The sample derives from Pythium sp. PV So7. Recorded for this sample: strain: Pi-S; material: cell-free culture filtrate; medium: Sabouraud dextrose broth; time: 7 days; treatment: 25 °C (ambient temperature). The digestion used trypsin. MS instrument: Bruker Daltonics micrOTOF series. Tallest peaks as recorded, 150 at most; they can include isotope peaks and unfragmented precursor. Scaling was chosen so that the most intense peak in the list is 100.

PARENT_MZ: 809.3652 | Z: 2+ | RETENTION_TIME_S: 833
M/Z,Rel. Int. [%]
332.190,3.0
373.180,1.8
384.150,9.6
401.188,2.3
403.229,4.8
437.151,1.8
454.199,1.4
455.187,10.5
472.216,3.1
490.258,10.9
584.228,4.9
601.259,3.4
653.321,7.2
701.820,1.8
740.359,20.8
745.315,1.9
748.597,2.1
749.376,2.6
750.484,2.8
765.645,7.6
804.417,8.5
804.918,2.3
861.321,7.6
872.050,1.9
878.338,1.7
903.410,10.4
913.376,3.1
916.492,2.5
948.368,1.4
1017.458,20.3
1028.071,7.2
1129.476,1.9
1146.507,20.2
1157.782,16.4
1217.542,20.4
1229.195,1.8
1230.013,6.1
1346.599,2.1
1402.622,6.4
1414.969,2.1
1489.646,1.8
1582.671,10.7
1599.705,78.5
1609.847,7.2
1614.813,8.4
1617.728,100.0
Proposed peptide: QSGQAENYSYSAANK
Chance of being right: 0.99
Mods: none; Elemental formula: C67H100N20O27; Precursor mass error: +5.7 ppm; Share of listed intensity explained: 38%; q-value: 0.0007; Observed mass: 1616.716 Da
Annotated peaks:
y3: 332.190
y4: 403.229
y5: 490.258
y6: 653.321
y7: 740.359
y8: 903.410
y9: 1017.458
y10: 1146.507
y11: 1217.542
y13: 1402.622
y13++: 701.820
y14: 1489.646
b5: 472.216
b6: 601.259
y10-NH3: 1129.476
b4-NH3: 384.150
b5-H2O: 454.199
b5-NH3: 455.187
b6-NH3: 584.228
b8-NH3: 861.321
b9-NH3: 948.368